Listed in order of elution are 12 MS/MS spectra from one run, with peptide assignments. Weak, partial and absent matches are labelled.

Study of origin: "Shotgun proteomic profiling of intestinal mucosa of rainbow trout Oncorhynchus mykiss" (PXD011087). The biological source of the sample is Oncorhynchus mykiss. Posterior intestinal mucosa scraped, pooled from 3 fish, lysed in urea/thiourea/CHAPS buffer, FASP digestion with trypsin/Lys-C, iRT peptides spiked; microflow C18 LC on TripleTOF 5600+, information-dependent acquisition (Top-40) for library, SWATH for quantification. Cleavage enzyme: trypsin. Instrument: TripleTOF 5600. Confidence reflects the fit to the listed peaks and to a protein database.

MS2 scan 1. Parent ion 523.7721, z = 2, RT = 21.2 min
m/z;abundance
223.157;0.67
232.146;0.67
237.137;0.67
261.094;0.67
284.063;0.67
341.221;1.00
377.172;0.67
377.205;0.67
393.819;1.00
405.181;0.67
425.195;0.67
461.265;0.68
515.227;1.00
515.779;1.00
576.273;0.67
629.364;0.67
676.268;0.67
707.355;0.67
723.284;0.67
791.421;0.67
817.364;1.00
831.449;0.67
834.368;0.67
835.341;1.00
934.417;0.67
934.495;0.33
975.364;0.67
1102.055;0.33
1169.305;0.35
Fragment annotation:
- y3, 377.172
- y7, 834.368
- b3, 341.221
- y7-NH3, 817.364
Possible sequences:
1) LVQEVTDDK | 0.45
2) IVQEVTDDK | 0.45

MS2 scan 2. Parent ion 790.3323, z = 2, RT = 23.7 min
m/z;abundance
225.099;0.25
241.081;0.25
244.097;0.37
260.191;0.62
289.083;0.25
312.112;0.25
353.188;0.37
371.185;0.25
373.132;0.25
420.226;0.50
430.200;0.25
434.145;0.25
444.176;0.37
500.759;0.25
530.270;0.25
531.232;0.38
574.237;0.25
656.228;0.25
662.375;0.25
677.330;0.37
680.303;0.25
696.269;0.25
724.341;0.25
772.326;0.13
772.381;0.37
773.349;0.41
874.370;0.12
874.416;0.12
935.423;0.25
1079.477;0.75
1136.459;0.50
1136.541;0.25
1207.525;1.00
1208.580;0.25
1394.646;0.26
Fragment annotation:
- y5, 677.330
- y7, 935.423
- y9, 1079.477
- y11, 1207.525
- b3, 244.097
- b4, 373.132
- b5, 444.176
- y9-H2O++, 531.232
Possible sequences:
1) GGEEAGSGEEC[Carbamidomethyl]EQLK | 0.90
Explained intensity: 33%

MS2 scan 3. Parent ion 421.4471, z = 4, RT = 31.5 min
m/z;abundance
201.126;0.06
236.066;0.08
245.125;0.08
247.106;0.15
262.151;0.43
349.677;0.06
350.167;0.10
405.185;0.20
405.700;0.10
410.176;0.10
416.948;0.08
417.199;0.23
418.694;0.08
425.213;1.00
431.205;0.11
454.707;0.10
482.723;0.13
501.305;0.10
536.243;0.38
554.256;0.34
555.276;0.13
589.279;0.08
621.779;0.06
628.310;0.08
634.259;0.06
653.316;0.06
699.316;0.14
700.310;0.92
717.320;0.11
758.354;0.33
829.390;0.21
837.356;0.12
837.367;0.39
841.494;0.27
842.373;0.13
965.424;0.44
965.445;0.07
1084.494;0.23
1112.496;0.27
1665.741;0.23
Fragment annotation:
- y2, 262.151
- y3, 425.213
- y4, 554.256
- y6, 758.354
- y7, 829.390
- b6, 717.320
- y2-NH3, 245.125
- y4-H2O, 536.243
- b3-NH3, 431.205
- b6-H2O, 699.316
- b6-NH3, 700.310
- b6-H2O++, 350.167
- b7-NH3, 837.367
- b7-H2O++, 418.694
- b8-NH3++, 454.707
- b9-NH3, 965.424
- b9-H2O++, 482.723
- b10-NH3, 1112.496
- precursor-H2O++++, 416.948
Possible sequences:
1) QYRPGDHAGFEYSR | 0.90
Explained intensity: 68%

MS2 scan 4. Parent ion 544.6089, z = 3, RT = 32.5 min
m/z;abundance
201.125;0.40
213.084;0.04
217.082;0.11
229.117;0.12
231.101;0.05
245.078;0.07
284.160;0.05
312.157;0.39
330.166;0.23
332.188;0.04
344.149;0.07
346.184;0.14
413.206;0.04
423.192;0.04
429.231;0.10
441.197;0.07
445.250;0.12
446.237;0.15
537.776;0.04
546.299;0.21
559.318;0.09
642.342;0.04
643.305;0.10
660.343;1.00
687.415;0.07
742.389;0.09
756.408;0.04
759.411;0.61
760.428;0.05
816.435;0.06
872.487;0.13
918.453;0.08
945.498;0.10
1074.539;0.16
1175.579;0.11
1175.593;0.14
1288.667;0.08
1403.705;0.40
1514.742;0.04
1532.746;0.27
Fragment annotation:
- y3, 332.188
- y4, 446.237
- y5, 559.318
- y6, 687.415
- y8, 945.498
- y9, 1074.539
- y9++, 537.776
- y10, 1175.593
- y11, 1288.667
- y12, 1403.705
- y13, 1532.746
- b2, 229.117
- b3, 344.149
- y13-H2O, 1514.742
- a2, 201.125
- internal DLT-H2O, 312.157
- internal DLT, 330.166
Possible sequences:
1) VEDLTEEEKLNNAK | 0.99
Explained intensity: 45%

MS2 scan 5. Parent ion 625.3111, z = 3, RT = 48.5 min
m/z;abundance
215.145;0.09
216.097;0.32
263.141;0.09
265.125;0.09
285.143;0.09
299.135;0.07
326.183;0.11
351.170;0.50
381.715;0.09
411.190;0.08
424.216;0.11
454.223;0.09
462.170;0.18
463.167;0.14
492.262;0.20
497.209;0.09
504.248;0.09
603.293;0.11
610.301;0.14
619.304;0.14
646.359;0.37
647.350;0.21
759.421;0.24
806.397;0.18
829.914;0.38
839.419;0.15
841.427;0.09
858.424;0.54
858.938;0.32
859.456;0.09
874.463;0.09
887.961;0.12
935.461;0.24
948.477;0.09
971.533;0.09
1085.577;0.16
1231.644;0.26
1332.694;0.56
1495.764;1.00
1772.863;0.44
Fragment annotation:
- y10, 1231.644
- y11, 1332.694
- y12, 1495.764
- y13++, 829.914
- y14++, 858.424
- y15, 1772.863
- b3, 216.097
- y8-NH3, 971.533
- y9-NH3, 1085.577
- precursor-H2O+++, 619.304
Possible sequences:
1) TGGYYTENLLNRPGYR | 0.90
Explained intensity: 46%

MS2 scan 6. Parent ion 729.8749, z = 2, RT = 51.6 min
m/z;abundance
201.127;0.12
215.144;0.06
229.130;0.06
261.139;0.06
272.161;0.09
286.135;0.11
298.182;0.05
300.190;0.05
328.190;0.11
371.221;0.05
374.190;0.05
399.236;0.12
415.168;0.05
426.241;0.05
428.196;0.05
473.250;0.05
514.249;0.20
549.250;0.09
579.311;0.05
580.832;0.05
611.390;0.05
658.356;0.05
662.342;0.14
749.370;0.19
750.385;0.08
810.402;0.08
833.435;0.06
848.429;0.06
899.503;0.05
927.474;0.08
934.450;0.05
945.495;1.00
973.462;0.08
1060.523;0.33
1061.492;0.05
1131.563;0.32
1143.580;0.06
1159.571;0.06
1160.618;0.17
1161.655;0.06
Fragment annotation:
- y6, 662.342
- y7, 749.370
- y9, 945.495
- y9++, 473.250
- y10, 1060.523
- y11, 1131.563
- b3, 328.190
- b5, 514.249
- y9-H2O, 927.474
- a3, 300.190
Possible sequences:
1) LDVADPVSISEASR | 0.90
Explained intensity: 54%

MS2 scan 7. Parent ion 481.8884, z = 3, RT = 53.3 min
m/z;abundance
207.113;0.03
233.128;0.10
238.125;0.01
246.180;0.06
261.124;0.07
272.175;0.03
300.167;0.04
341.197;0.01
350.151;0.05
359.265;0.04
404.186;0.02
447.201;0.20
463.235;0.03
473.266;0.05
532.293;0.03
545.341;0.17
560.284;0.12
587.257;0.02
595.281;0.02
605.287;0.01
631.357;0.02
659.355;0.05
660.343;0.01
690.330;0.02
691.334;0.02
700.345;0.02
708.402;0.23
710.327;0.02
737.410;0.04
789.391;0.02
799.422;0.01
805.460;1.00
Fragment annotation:
- y3, 341.197
- y6, 690.330
- y7, 789.391
- y11++, 605.287
- a2, 207.113
Possible sequences:
1) SFGSEFVFSDHGK | 0.90
Explained intensity: 3%

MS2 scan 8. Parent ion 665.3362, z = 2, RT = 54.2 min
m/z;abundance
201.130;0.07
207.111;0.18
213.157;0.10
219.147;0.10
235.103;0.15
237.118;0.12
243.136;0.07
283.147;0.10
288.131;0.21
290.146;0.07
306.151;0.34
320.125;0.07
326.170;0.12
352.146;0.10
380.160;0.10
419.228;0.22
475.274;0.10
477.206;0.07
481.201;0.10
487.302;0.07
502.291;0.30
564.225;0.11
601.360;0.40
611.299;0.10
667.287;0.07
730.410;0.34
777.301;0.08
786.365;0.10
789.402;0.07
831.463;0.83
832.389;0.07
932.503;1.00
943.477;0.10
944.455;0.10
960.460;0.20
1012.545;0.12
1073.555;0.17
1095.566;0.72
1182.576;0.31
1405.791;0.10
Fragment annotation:
- y2, 290.146
- y4, 502.291
- y5, 601.360
- y6, 730.410
- y7, 831.463
- y8, 932.503
- y9, 1095.566
- b3-H2O, 380.160
- b4-H2O, 481.201
- a2, 207.111
Possible sequences:
1) FSYTTEVLVDR | 0.99
Explained intensity: 52%

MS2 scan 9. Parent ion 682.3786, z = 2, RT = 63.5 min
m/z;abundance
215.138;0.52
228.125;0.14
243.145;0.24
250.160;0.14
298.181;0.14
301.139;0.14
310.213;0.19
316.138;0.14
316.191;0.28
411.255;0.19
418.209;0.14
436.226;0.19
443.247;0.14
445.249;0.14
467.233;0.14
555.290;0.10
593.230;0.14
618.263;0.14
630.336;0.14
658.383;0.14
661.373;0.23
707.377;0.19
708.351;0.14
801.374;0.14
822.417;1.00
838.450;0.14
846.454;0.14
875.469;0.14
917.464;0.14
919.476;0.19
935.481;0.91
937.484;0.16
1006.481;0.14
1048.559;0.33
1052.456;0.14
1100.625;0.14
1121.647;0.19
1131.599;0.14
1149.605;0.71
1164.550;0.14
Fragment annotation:
- y4, 436.226
- y7, 707.377
- y8, 822.417
- y9, 935.481
- y10, 1048.559
- y11, 1149.605
- b2, 215.138
- b3, 316.191
- y4-H2O, 418.209
- y9-H2O, 917.464
- y11-H2O, 1131.599
- b3-H2O, 298.181
- b4-H2O, 411.255
- internal TLID, 443.247
Possible sequences:
1) TLTLIDTGIGMTK | 0.99
Explained intensity: 56%

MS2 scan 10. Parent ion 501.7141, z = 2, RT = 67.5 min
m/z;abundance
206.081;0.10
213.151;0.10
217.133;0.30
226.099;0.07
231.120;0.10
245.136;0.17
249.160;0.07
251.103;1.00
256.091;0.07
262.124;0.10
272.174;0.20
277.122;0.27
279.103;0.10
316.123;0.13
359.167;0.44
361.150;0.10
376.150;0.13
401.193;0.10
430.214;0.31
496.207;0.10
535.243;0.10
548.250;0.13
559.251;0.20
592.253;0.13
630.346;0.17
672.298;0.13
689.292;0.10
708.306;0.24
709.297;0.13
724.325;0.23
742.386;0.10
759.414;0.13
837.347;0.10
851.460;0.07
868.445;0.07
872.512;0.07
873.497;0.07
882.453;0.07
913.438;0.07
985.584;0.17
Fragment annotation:
- y6, 724.325
- b2, 279.103
- b3, 376.150
- b6, 708.306
- b7, 837.347
- y2-H2O, 277.122
- a2, 251.103
- internal PFNA, 430.214
- internal PFNAE, 559.251
Possible sequences:
1) DYPFNAEF | 0.90
Explained intensity: 40%

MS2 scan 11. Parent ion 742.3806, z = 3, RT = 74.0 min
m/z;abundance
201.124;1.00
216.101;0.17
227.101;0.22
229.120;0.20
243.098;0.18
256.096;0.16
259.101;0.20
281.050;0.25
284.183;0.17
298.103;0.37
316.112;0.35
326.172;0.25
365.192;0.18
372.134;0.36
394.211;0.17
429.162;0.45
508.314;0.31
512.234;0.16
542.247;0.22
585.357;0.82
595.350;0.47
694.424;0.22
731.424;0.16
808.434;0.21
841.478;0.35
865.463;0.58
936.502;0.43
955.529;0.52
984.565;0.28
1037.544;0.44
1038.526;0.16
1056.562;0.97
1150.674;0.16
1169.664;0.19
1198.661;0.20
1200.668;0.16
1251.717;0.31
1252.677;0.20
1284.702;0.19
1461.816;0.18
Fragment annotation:
- y6, 808.434
- y7, 865.463
- y8, 936.502
- y9, 1037.544
- y13, 1461.816
- y13++, 731.424
- b2, 229.120
- a2, 201.124
- internal DPI, 326.172
Possible sequences:
1) DLGSEFDPITLTAGPWLQHK | 0.90
Explained intensity: 27%

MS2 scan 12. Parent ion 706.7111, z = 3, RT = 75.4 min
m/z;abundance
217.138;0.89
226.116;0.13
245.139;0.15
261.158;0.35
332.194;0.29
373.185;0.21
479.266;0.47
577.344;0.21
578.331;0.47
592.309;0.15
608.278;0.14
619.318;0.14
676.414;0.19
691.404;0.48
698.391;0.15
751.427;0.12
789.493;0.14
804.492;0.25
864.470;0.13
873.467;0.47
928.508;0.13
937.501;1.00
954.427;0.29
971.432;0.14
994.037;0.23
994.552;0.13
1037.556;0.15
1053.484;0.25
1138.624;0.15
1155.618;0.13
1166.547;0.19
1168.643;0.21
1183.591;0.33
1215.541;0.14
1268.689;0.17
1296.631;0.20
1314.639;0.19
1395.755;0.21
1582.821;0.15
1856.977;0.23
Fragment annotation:
- y2, 261.158
- y3, 332.194
- y4, 479.266
- y5, 578.331
- y6, 691.404
- y7, 804.492
- y13++, 751.427
- y15++, 873.467
- y16++, 937.501
- y17++, 994.037
- b3, 373.185
- b10, 1215.541
- b10++, 608.278
- b11, 1314.639
- y15-H2O++, 864.470
- y16-NH3, 1856.977
- y16-H2O++, 928.508
- b11-H2O, 1296.631
- a2, 217.138
Possible sequences:
1) MLQEDELREAVLLVFANK | 0.99
Explained intensity: 63%